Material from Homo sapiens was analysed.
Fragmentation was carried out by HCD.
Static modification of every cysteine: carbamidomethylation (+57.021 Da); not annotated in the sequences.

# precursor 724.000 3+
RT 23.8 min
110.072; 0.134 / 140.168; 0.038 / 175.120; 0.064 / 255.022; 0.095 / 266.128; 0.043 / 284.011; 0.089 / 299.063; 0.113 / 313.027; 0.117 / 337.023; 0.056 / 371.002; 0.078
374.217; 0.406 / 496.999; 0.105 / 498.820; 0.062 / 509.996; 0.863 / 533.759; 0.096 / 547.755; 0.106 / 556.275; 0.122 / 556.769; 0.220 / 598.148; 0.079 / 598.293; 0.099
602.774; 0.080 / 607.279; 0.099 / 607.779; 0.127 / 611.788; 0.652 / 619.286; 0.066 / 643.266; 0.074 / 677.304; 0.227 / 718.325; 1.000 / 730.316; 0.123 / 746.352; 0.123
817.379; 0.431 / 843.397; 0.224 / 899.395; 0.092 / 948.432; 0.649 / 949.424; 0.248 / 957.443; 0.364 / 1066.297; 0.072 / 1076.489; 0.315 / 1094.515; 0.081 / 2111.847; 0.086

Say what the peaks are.
110.072 [immonium H] | 175.120 [y_1+] | 266.128 [HQ internal] | 374.217 [y_3+] | 547.755 [b_9++] | 602.774 [b_10-H2O++] | 607.279 [y_10++] | 607.779 [y_10++ isotope] | 611.788 [b_10++] | 677.304 [b_11++] | 718.325 [prec-NH3+++] | 730.316 [b_6+] | 746.352 [y_6+] | 817.379 [y_7+] | 843.397 [b_7+] | 948.432 [y_8+] | 957.443 [b_8+] | 1076.489 [y_9+] | 1094.515 [b_9+]

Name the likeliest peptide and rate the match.
RDENQSINHQMAQEDAQR
Est. probability: 0.99
Competing matches: nothing close